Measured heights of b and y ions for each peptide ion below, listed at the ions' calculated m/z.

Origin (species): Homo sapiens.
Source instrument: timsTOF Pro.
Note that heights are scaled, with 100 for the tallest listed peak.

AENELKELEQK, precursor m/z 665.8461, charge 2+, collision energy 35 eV
275.17 23 y2+
315.13 14 b3+
404.21 45 y3+
444.17 57 b4+
517.30 73 y4+
557.26 48 b5+
646.34 100 y5+
685.35 27 b6+
774.44 89 y6+
814.39 51 b7+
887.52 66 y7+
927.48 40 b8+
1016.56 35 y8+
1056.52 23 b9+
1130.61 18 y9+
1184.58 21 b10+
1259.65 22 y10+

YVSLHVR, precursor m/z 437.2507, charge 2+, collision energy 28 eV
263.14 9 b2+
350.17 20 b3+
411.25 19 y3+
524.33 21 y4+
611.36 100 y5+
710.43 22 y6+

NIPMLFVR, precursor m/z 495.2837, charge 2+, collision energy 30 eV
421.26 33 y3+
534.34 41 y4+
665.38 63 y5+
762.43 100 y6+
875.52 20 y7+

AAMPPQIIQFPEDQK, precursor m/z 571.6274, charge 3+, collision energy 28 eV
596.29 64 b6+
616.29 55 y5+
671.85 100 y11++
709.37 49 b7+
763.36 78 y6+
822.45 36 b8+
891.42 70 y7+
950.51 37 b9+
1004.50 45 y8+
1097.58 25 b10+

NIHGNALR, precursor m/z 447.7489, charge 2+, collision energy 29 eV
288.20 37 y2+
365.19 21 b3+
530.30 100 y5+
607.29 20 b6+
667.36 49 y6+